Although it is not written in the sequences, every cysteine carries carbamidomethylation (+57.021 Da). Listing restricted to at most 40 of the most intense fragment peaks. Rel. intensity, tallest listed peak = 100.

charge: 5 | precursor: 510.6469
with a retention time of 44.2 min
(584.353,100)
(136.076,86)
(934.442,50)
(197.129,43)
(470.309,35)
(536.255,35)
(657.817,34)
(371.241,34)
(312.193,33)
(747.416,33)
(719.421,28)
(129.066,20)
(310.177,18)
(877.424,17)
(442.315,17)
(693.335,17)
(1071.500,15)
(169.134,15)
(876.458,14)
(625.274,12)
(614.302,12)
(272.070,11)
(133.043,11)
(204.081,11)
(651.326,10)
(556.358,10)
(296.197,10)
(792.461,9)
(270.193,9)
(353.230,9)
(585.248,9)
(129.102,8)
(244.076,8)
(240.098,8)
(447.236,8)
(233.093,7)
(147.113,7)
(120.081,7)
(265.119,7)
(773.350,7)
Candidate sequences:
1) RLTVNYEQCASGVHGPEGFHYK (very strong)
Mods: only the fixed ones; Calculated mass: 2548.1917 Da; Precursor mass error: +2.5 ppm; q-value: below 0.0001; Protein match: Interferon-induced, double-stranded RNA-activated protein kinase (EIF2AK2, P19525); Protein's organism: Homo sapiens
Fragment annotation: 120.081 (imm F), 129.102 (y1-H2O), 133.043 (imm C(cam)), 136.076 (imm Y), 147.113 (y1), 270.193 (b2), 310.177 (y2), 353.230 (b3-H2O), 371.241 (b3), 442.315 (a4), 447.236 (y3), 470.309 (b4), 536.255 (y9^2), 556.358 (a5), 584.353 (b5), 614.302 (y11^2), 651.326 (y5), 657.817 (y12^2), 693.335 (y13^2), 719.421 (a6), 747.416 (b6), 773.350 (y14^2), 876.458 (b7), 877.424 (y7), 934.442 (y8), 1071.500 (y9)

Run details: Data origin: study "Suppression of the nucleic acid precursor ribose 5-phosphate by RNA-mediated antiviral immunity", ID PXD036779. The sample was sourced from Homo sapiens. Experimental condition: strain: HEK293 (PKR suppressed); material: cells; time: 48 h after transfection; extract: GFP-Trap pull-down, tryptic digest. The digest was prepared with trypsin. MS used: Orbitrap Fusion.